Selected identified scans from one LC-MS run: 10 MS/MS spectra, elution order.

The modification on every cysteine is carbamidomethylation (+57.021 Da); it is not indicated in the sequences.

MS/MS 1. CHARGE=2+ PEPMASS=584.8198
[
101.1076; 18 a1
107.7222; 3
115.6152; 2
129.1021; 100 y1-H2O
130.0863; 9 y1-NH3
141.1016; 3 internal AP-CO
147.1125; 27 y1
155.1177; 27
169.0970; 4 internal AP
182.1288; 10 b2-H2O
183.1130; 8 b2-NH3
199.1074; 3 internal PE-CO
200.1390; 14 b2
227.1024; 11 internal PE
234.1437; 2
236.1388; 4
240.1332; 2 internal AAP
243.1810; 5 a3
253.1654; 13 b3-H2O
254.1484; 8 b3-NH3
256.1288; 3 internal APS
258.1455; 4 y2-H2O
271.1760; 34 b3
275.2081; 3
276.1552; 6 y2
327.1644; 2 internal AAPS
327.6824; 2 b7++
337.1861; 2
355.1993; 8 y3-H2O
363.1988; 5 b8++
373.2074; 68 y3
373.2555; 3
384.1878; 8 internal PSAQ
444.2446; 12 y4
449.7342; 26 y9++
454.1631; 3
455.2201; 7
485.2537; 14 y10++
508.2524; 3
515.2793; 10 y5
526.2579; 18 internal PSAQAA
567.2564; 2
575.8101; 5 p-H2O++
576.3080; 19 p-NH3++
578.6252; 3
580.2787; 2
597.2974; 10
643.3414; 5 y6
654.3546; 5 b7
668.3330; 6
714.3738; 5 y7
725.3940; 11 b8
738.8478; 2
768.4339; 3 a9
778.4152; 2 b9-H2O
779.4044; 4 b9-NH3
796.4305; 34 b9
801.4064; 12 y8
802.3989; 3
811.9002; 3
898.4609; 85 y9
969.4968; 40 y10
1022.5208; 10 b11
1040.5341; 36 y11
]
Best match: KAAPSAQAAPEK, probability 99%

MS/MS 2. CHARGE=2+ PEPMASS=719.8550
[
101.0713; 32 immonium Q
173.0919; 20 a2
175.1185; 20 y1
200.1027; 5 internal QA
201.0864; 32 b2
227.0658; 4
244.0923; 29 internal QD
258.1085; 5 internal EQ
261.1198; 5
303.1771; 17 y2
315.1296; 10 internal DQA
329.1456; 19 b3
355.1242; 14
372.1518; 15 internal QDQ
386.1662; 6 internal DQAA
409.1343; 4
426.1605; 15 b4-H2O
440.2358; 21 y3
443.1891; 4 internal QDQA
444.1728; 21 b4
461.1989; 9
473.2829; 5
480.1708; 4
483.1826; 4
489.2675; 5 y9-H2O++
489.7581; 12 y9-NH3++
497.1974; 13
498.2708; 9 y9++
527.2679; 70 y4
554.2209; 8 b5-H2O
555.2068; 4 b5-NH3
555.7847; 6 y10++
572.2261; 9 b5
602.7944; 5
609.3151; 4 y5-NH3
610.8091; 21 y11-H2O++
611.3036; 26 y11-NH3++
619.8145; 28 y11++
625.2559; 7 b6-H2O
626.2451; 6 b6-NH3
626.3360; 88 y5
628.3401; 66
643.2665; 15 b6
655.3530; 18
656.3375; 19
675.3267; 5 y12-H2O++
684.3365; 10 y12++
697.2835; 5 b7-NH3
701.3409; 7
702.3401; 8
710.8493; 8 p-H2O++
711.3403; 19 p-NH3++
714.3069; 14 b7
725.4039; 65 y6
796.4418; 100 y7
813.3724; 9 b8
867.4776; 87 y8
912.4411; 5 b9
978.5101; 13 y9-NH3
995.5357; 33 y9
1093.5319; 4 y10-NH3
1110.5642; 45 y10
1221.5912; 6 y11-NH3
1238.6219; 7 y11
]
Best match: AEQDQAAVVSHQR, probability 99%

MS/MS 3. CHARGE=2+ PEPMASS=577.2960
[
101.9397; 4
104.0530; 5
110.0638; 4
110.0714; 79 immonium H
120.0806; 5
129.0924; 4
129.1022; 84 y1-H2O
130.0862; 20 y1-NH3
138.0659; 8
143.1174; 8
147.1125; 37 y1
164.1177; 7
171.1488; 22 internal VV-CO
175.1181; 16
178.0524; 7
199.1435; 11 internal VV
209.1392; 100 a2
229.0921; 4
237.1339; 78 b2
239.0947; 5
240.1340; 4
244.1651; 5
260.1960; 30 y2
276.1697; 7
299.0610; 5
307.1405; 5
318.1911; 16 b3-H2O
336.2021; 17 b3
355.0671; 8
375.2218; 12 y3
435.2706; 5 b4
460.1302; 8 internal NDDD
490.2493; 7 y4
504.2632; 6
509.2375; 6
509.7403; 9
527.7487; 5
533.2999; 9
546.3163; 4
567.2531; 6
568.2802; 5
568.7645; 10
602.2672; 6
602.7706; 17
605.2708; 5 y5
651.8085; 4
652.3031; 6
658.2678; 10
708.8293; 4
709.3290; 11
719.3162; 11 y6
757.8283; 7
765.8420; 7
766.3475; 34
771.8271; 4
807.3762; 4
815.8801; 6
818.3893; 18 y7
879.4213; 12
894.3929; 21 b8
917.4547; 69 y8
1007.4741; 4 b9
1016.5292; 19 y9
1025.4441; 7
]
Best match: HVVVNDDDLK, probability 99%

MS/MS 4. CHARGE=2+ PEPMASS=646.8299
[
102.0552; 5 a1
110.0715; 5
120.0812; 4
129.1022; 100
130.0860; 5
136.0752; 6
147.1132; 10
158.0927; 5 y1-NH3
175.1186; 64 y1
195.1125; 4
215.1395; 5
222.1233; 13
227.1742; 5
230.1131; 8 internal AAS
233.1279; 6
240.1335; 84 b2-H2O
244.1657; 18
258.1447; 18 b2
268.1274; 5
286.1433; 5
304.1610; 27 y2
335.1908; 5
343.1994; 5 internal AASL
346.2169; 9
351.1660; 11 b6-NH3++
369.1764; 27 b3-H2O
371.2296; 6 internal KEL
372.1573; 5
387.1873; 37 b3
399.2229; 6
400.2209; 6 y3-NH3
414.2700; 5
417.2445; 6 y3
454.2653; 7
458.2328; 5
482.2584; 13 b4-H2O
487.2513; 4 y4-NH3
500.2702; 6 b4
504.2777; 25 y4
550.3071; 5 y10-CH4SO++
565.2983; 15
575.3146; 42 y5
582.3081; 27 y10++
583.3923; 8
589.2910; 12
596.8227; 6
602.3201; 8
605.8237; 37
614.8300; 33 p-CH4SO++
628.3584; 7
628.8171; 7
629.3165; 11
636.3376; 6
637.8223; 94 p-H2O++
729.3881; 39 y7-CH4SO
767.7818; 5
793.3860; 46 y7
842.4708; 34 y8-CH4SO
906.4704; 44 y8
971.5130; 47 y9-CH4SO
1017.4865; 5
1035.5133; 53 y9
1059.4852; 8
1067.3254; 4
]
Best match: EKELM(ox)AASLER, probability 99%

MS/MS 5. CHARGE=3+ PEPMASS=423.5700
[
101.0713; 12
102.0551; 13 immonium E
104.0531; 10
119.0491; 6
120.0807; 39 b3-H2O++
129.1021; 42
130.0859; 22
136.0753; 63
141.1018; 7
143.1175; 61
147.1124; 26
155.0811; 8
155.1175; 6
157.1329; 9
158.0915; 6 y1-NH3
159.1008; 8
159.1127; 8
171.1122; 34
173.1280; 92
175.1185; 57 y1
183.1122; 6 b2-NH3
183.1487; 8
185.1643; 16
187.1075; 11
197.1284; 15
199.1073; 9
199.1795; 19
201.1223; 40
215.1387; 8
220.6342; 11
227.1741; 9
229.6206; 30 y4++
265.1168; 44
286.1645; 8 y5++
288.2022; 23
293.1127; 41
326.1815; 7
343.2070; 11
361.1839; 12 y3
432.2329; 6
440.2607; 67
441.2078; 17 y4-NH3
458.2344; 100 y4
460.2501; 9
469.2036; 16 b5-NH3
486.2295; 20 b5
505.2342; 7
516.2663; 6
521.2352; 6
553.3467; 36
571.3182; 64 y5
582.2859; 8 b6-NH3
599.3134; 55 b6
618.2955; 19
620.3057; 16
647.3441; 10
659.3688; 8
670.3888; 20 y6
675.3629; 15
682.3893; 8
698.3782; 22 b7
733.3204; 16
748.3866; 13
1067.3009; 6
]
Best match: KAGDNIVLPGER, probability 99%

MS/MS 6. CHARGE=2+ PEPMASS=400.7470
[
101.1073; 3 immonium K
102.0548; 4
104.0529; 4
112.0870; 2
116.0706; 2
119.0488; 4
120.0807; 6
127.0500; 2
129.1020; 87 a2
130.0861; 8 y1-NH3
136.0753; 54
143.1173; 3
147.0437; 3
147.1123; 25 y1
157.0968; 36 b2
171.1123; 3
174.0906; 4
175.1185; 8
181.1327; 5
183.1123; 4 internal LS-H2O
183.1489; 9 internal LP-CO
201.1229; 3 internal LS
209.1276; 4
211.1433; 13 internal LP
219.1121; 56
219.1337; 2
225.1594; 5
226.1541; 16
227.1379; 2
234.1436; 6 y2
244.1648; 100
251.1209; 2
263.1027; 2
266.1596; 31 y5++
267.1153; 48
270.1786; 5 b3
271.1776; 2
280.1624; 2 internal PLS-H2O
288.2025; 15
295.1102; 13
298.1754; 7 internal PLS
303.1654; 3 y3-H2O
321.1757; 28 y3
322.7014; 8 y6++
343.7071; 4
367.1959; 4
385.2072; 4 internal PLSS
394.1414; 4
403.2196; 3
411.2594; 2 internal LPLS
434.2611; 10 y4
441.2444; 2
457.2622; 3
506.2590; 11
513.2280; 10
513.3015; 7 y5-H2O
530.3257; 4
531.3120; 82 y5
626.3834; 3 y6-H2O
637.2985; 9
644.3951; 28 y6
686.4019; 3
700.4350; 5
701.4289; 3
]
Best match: GVLPLSSK, probability 99%

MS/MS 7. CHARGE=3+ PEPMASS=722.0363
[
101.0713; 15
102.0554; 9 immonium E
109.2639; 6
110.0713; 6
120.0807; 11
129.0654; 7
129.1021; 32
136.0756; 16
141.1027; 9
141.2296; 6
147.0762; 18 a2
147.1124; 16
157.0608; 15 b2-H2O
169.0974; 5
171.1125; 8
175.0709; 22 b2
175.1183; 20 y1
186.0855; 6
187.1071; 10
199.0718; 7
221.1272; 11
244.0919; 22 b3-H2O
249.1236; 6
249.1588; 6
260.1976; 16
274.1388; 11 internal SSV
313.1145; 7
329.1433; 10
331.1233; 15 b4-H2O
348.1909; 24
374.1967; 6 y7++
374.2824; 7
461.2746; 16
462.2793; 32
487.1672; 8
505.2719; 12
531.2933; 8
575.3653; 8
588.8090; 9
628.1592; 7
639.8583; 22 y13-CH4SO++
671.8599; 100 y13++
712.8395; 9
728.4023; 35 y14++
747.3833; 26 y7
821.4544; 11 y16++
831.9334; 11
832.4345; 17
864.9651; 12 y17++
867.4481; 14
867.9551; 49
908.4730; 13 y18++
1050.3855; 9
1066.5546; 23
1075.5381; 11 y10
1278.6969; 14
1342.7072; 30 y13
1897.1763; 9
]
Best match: SSSSSSSVLPAVEAKPM(ox)GTGLR, probability 90%

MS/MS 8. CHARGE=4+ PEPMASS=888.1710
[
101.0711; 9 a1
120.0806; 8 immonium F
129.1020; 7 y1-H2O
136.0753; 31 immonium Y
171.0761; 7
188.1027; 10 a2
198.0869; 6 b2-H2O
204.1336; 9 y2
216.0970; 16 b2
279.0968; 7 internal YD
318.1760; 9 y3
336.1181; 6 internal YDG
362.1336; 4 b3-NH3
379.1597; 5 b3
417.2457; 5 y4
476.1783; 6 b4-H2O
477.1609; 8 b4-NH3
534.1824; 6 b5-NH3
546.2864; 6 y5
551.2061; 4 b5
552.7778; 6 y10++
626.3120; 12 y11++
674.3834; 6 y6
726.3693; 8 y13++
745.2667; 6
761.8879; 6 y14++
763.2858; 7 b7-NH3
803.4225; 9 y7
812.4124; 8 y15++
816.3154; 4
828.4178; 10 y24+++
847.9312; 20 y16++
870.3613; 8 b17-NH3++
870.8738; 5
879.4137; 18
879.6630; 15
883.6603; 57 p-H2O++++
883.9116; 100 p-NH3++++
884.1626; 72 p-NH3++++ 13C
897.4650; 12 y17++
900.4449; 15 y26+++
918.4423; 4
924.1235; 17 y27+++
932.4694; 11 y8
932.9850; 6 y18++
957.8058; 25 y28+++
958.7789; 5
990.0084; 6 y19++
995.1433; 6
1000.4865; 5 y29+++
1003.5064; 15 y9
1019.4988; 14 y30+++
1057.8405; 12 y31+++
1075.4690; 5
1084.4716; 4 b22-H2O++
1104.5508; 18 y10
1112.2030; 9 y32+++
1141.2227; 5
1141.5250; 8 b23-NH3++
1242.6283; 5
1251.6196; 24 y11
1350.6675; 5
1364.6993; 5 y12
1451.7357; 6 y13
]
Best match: QSYDGQTASEGGFDKNAVATASIFTAEEKEVNGK, probability 99%

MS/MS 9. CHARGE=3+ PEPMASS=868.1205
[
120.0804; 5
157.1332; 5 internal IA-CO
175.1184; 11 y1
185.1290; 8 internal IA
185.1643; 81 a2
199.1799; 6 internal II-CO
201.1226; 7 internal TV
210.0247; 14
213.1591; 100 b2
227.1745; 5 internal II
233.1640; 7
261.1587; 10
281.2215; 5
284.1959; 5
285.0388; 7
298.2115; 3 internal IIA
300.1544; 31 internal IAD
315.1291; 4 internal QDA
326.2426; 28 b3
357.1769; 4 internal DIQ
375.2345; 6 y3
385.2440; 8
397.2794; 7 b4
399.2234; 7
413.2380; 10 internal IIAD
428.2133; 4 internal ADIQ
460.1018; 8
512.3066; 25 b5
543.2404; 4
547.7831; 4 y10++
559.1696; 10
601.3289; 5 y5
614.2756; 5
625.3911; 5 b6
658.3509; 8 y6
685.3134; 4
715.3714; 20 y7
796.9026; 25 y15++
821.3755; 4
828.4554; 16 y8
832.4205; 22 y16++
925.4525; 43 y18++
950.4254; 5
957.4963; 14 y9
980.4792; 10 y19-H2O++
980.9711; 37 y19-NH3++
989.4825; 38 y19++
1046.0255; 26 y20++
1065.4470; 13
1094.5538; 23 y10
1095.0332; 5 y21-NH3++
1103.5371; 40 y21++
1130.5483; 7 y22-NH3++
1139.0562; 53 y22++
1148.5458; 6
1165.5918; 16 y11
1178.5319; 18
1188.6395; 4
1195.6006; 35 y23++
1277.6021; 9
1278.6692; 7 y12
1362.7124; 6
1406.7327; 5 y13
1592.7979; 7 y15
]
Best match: VIIADIQDAAGEQLAHELGGPETVR, probability 99%

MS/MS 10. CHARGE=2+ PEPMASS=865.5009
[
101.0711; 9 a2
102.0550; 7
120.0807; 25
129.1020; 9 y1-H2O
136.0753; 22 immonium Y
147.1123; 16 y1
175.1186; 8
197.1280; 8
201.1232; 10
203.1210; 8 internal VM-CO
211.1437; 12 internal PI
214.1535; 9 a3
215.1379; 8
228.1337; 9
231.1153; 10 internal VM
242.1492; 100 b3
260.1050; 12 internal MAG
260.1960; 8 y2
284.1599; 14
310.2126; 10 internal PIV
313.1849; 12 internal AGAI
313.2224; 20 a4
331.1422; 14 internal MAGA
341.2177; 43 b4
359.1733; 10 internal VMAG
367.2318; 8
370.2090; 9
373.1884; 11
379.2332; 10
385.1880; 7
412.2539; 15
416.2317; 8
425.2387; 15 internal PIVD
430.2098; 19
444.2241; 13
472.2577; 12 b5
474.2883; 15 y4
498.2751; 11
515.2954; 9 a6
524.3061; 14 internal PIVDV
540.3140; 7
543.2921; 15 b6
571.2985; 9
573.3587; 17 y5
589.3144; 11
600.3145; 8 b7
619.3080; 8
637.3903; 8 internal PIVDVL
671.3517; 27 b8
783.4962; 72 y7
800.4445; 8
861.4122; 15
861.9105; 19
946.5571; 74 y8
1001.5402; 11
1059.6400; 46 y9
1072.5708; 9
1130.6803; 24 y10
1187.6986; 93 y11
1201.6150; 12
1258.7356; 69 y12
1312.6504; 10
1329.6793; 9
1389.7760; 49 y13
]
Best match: GAIVMAGAIYPIVDVLK, probability 99%

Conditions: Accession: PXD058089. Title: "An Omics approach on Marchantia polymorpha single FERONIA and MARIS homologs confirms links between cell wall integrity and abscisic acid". The sample material stems from Marchantia polymorpha. The sample: run type: fraction series; material: thallus with rhizoids; pooled conditions: Tak-1, Tak-2, Mpfer-1, Mpmri-1; extract: strong cation exchange fractionation; fraction: SCX fraction 7. Peptides were generated by digestion with trypsin. These are HCD spectra acquired on Q Exactive Plus.